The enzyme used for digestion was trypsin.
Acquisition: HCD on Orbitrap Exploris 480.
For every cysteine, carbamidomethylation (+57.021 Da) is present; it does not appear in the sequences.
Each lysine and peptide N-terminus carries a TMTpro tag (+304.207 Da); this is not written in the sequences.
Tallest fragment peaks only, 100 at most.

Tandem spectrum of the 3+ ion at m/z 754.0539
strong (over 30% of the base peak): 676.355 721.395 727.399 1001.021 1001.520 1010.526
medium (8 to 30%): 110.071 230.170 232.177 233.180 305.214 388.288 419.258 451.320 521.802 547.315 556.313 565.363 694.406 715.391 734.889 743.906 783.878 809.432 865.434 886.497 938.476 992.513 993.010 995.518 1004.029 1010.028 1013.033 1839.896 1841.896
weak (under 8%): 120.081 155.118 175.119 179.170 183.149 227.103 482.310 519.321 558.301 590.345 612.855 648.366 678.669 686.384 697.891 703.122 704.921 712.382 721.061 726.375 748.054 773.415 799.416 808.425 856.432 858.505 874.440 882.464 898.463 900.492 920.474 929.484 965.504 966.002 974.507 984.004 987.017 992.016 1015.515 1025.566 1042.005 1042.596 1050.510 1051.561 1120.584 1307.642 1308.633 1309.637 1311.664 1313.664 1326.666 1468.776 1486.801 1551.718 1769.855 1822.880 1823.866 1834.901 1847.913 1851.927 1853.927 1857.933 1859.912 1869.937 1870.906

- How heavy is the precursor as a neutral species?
  2259.140 Da [(m/z − 1.00728) × 3].

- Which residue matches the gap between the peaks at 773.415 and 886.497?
  Observed 113.082, residue mass 113.084, matched to leucine or isoleucine (L/I).

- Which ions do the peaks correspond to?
  EP internal at 227.103, intact tag at 305.214, b1 at 419.258, y1 at 451.320, a2 at 519.321, b6++ at 521.802, b2 at 547.315, b7-H3PO4++ at 556.313, y2 at 565.363, b8-H3PO4++ at 612.855, a3 at 648.366, b3 at 676.355, y3 at 694.406, prec-H3PO4+++ at 721.395, b10-H3PO4++ at 734.889, prec-H2O+++ at 748.054, b4 at 773.415, b10++ at 783.878, b11-H3PO4++ at 799.416, y4 at 809.432, b12-H3PO4++ at 856.432, a5 at 858.505, b5 at 886.497, y5 at 938.476, b6-NH3 at 1025.566, b6 at 1042.596, y6 at 1051.561, y7-H3PO4 at 1120.584, b10-H3PO4 at 1468.776, y12 at 1841.896

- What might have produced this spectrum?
  #1 NQEPLRS[Phospho]LEDENK [very strong]

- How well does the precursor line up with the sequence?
  Error +0.2 ppm vs. calculated m/z 754.0537.

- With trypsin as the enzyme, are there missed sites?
  The number of missed sites is 1: after R6.